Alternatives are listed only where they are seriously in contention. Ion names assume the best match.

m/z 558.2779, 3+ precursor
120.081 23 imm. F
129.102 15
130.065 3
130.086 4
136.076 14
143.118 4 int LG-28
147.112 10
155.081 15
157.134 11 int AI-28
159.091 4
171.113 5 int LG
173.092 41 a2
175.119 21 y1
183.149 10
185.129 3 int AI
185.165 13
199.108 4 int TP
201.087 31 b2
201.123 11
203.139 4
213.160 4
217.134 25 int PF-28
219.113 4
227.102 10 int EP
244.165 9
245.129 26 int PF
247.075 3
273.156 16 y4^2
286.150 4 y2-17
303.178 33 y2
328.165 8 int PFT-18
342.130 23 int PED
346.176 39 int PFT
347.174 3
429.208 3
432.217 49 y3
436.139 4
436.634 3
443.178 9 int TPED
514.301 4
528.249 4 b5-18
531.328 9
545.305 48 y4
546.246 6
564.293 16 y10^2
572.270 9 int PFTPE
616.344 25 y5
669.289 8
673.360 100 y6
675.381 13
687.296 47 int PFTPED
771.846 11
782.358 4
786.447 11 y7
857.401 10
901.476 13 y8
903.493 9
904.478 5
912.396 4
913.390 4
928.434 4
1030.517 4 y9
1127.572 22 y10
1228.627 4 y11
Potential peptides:
- AEPFTPEDLGAIEQR (prob. 99%)
Mods: none
Elemental formula: C73H113N19O26
Bonds covered: 12 of 14
Protein match: Threonine--tRNA ligase (thrS, A1B0M2)
Location: 112-126

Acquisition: Species of origin: Paracoccus denitrificans SD1. Recorded for this sample: material: cells. The peptides come from proteins digested with trypsin. Acquisition: HCD on Orbitrap Exploris 480.